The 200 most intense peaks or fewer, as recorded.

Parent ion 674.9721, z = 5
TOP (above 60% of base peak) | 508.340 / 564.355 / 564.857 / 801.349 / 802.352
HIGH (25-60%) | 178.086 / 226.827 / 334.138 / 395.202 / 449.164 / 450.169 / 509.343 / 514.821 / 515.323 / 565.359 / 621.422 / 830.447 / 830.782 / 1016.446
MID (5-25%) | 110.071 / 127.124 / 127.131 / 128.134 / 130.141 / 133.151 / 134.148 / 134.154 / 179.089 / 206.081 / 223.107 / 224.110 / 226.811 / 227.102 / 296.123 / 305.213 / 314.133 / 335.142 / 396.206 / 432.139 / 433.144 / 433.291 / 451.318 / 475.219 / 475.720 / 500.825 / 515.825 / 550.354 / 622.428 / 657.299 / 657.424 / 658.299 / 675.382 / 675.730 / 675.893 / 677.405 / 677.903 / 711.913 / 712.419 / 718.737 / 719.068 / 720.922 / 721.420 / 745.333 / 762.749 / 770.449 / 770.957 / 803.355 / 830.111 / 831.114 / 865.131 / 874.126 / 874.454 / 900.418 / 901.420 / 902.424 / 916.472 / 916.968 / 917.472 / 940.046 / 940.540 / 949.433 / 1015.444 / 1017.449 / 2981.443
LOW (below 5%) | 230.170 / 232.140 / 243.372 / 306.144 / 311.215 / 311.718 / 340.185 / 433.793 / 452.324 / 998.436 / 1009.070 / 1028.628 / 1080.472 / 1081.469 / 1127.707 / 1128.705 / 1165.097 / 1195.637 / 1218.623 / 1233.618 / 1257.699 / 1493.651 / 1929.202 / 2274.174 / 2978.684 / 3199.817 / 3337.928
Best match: [TMTpro]-K[TMTpro]AGYVPESVPLEHHMFGMMLGK[TMTpro], confident, 99%
Chemical formula: C135[13C]21H247N31[15N]6O38S3; Precursor error: +0.6 ppm; Explained intensity: 45%; Backbone bonds with an ion: 13 of 21; Precursor neutral mass: 3369.824 Da
Peak assignments:
110.071	imm. H
127.124	reporter
127.131	reporter
128.134	reporter
130.141	reporter
133.151	reporter
134.148	reporter
134.154	reporter
296.123	internal PES-H2O
305.213	tag ion
311.215	y3++
311.718	y3++ iso1
314.133	internal PES
340.185	internal PLE
433.291	b3++
433.793	b3++ iso1
451.318	y1+
452.324	y1+ iso1
508.340	y2+
509.343	y2+ iso1
514.821	b4++
515.323	b4++ iso1
515.825	b4++ iso2
564.355	b5++
564.857	b5++ iso1
565.359	b5++ iso2
621.422	y3+
622.428	y3+ iso1
677.405	b7++
677.903	b7++ iso1
711.913	b8-H2O++
712.419	b8-H2O++ iso1
720.922	b8++
721.420	b8++ iso1
770.449	b9++
770.957	b9++ iso1
830.111	b17+++
916.472	y13++
940.046	b12++
940.540	y6+
1028.628	b4+
1127.707	b5+
1128.705	b5+ iso1
1218.623	y8+

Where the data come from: Digestion was done with trypsin. Data acquired on Orbitrap Fusion Lumos.